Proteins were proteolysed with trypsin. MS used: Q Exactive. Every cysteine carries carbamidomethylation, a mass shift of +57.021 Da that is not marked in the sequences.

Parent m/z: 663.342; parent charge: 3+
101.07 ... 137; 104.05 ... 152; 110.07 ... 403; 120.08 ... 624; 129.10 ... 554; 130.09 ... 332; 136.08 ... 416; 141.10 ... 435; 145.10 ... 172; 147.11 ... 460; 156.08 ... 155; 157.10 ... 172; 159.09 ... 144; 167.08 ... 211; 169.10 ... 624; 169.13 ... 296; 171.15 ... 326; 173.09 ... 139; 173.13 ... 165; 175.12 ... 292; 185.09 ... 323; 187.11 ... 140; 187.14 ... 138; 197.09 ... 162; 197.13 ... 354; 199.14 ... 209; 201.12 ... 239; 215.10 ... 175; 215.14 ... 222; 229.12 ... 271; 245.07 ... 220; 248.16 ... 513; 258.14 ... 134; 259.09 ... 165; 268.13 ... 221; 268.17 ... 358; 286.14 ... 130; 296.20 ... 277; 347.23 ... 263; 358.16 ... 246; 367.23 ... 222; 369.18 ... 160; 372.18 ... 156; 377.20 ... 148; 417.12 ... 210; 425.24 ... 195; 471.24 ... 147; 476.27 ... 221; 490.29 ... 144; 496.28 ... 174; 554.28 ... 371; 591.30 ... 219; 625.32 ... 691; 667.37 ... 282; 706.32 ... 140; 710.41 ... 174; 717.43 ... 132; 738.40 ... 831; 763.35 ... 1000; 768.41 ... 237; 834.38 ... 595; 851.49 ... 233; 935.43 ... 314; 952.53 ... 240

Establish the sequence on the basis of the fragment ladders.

Precursor (3+) at m/z 663.342: neutral mass 1987.004 Da.

Series: y; read from: C-terminus; start: water plus a proton (19.018):
y1 147.11: +128.09 = K
y2 248.16: +101.05 = T
y3 347.23: +99.07 = V
y4 476.27: +129.04 = E
y5 591.30: +115.03 = D
y6 706.32: +115.02 = D
y7 763.35: +57.03 = G
y8 834.38: +71.03 = A
y9 935.43: +101.05 = T
Gap from the last y ion to MH+: 1052.58 = a gap (residues unknown)

The b-ion series, read from the N-terminus, with a start of 1.007 (one proton):
b2 169.10: +168.09 = perhaps A + P (order unknown)
b3 268.17: +99.07 = V
b4 367.23: +99.06 = V
b5 496.28: +129.05 = E
b6 625.32: +129.04 = E
b7 738.40: +113.08 = L/I
b8 851.49: +113.09 = L/I
b9 952.53: +101.04 = T

Joining the ladders at b 952.53 and y 935.43: 101.06 = T

Sequence with mass gaps: [gap 168.09]VVEELLTTTAGDDEVTK. Read L as L or I.

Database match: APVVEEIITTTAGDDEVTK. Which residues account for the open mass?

AP accounts for the 168.09 gap (calc. 168.090).
The peptide's calculated mass is 1987.000 Da.

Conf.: 99%
Identified fragments: 129.10: y1-H2O+; 130.09: y1-NH3+; 141.10: a2+; 145.10: int TA-CO; 147.11: y1+; 169.10: b2+; 169.13: int PV-CO; 171.15: int VV-CO; 173.09: int TA; 173.13: int VT-CO; 187.14: int IT-CO; 197.13: int PV; 199.14: int VV; 201.12: int VT; 215.14: int IT; 229.12: int VE; 245.07: int DE; 248.16: y2+; 259.09: int EE; 268.17: b3+; 296.20: int PVV; 347.23: y3+; 358.16: int VEE; 367.23: b4+; 372.18: int EEI; 417.12: int GDDE; 425.24: int PVVE; 471.24: int VEEI; 476.27: y4+; 496.28: b5+; 554.28: int PVVEE; 591.30: y5+; 625.32: b6+; 667.37: int PVVEEI; 706.32: y6+; 710.41: a7+; 738.40: b7+; 763.35: y7+; 834.38: y8+; 851.49: b8+; 935.43: y9+; 952.53: b9+